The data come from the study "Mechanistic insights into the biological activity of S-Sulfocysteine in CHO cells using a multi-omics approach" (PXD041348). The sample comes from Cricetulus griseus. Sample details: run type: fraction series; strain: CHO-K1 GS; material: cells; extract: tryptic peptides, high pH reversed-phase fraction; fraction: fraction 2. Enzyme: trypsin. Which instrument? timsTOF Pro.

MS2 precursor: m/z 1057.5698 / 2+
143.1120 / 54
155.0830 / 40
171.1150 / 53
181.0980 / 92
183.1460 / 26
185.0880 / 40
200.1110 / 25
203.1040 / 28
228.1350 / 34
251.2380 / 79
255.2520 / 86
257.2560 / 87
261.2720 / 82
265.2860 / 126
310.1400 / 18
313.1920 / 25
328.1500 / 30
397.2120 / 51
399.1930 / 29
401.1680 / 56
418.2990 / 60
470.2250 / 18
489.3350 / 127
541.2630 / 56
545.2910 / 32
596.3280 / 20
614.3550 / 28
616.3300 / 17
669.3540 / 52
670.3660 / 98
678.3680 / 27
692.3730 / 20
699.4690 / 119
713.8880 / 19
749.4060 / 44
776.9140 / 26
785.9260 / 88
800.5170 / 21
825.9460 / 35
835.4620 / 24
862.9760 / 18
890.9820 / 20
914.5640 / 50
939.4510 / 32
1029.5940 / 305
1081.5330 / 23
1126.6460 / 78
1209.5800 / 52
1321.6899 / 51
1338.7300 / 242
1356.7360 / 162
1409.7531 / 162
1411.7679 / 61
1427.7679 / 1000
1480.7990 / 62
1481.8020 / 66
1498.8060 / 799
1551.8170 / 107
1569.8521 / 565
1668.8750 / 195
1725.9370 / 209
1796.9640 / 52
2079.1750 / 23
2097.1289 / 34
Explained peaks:
545.2910 y6
616.3300 y7
418.2990 b1
489.3350 b2
699.4690 b4
800.5170 b5
914.5640 b6
1029.5940 b7
1126.6460 b8
1356.7360 b10
1427.7679 b11
1498.8060 b12
1569.8521 b13
1725.9370 b15
1796.9640 b16
669.3540 y8-H2O
1338.7300 b10-H2O
1409.7531 b11-H2O
1480.7990 b12-H2O
1481.8020 b12-NH3
1551.8170 b13-H2O
228.1350 int AVG
310.1400 int PTE-H2O
328.1500 int PTE
470.2250 int PTEAA
541.2630 int PITND
Potential peptides:
  (+304.21)-LAPITNDPTEAAAVGAVEA (99%)
Share of listed intensity explained: 70%
Bond coverage: 13 of 18